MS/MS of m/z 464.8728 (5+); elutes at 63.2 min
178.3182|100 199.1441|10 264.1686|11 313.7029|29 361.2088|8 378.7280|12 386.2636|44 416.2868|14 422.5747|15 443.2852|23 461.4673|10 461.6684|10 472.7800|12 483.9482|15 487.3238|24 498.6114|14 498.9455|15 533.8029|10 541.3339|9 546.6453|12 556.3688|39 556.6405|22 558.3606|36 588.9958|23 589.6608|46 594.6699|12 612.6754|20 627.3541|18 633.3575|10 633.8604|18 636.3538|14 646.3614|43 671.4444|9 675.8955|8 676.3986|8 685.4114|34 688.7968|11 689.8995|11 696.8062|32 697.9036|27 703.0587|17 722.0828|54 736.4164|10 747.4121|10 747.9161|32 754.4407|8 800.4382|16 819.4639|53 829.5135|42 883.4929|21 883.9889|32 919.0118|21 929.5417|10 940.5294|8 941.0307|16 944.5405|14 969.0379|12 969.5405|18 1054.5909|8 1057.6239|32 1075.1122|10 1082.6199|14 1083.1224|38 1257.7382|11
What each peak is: 472.7800 is y_8++; 361.2088 is y_9+++ +H; 697.9036 is y_12++ +ISI; 386.2636 is z_3 +KVR; 443.2852 is z_4 +G; 556.3688 is z_5 +I; 685.4114 is z_6 +E; 800.4382 is z_7 +D; 633.3575 is z_11++; 422.5747 is z_11+++; 689.8995 is z_12++ +I; 199.1441 is b_2 +VV; 541.3339 is b_6; 416.2868 is c_4; 487.3238 is c_5 +A; 558.3606 is c_6 +A; 671.4444 is c_7 +L; 829.5135 is c_9 +GT; 883.4929 is c_17++; 929.5417 is z_8+H; 461.4673 is prec-NH3^5; 461.6684 is prec-NH3^5 iso1; 883.9889 is c_17++ iso1
Peptide: VVTVAALGTNISIHKDEIGKVR
How sure: 0.99
Elemental formula: C102H178N30O31
Calculated monoisotopic mass: 2319.3274 Da
Mass error: +0.1 ppm
Explained intensity: 34%
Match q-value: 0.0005
Source protein: IgGFc-binding protein (FCGBP, Q9Y6R7)
Organism: Homo sapiens
Neutral mass: 2319.328 Da
Residues the ladder does not order: T3-V4, G8-T9, S12-I13, K20-R22

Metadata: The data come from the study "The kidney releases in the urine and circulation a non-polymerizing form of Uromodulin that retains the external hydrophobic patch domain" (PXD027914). Organism of origin: Homo sapiens. Recorded for this sample: method: Orbitrap Fusion Lumos, trypsin digest, EThcD. enzyme=trypsin. Peptides were fragmented with EThcD.